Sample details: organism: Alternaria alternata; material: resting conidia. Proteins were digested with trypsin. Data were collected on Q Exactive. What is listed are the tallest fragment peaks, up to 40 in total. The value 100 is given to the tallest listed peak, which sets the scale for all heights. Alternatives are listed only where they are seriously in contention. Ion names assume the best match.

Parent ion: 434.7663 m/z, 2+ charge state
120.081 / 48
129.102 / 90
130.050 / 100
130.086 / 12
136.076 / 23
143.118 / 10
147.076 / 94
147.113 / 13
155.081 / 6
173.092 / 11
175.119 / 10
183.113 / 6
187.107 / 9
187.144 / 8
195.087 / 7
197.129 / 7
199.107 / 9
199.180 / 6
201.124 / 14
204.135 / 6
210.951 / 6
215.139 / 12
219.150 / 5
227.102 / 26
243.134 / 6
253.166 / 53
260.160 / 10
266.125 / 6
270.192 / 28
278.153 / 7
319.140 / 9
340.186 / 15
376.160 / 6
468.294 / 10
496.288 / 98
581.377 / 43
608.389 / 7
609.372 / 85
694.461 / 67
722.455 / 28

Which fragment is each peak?
y1-NH3 130.050
b4 496.288
y1 147.076
b5 609.372
a6 694.461
b2-NH3 253.166
a5 581.377
b2 270.192
b6 722.455
int(PE) 227.102
int(PEL) 340.186
y2 260.160
a4 468.294
int(PE-CO) 199.107
y2-NH3 243.134

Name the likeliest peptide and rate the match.
LRPELLQ
How sure: fairly high, 95%